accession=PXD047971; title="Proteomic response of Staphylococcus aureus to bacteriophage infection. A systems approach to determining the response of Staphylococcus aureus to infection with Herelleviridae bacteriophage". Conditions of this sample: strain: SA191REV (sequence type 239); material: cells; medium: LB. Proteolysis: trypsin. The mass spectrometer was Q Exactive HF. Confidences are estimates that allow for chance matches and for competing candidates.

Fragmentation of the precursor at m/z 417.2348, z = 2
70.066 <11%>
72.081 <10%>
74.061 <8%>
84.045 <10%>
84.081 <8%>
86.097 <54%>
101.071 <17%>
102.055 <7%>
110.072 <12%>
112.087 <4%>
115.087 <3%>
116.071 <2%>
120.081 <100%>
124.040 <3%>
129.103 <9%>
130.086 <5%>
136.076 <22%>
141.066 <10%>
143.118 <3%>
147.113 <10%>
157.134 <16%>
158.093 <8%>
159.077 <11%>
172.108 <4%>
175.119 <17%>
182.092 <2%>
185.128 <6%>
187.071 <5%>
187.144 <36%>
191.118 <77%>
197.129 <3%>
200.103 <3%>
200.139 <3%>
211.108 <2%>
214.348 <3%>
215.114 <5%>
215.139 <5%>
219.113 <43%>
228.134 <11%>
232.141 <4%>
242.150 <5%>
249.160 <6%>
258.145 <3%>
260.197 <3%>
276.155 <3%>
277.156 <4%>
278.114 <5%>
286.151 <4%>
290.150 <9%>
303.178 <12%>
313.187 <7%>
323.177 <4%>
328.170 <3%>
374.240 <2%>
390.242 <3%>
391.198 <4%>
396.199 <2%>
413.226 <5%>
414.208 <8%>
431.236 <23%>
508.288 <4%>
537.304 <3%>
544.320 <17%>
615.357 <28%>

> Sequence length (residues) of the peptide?
A total of 8 residues.

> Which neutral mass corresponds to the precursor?
Neutral mass = 2 × (m/z − 1.00728) = 832.455 Da.

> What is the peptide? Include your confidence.
AFAIQAGR (99%)

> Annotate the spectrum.
| m/z | ion |
|---|---|
| 84.045 | imm. Q-NH3 |
| 86.097 | imm. L/I |
| 101.071 | imm. Q |
| 112.087 | imm. R-NH3 |
| 120.081 | imm. F |
| 157.134 | internal AI-CO |
| 158.093 | y1-NH3 |
| 172.108 | internal QA-CO |
| 175.119 | y1 |
| 185.128 | internal AI |
| 191.118 | a2 |
| 200.103 | internal QA |
| 215.114 | y2-NH3 |
| 219.113 | b2 |
| 232.141 | y2 |
| 242.150 | internal IQ |
| 286.151 | y3-NH3 |
| 290.150 | b3 |
| 303.178 | y3 |
| 313.187 | internal AIQ |
| 413.226 | y4-H2O |
| 414.208 | y4-NH3 |
| 431.236 | y4 |
| 544.320 | y5 |
| 615.357 | y6 |

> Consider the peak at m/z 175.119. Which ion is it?
m/z 175.119 is assigned as y1, that is, the last residue (R), charge 1+.

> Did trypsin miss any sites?
It has none.

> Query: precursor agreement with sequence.
m/z (calc) = 417.2350; error = -0.6 ppm.

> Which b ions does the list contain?
b2 and b3.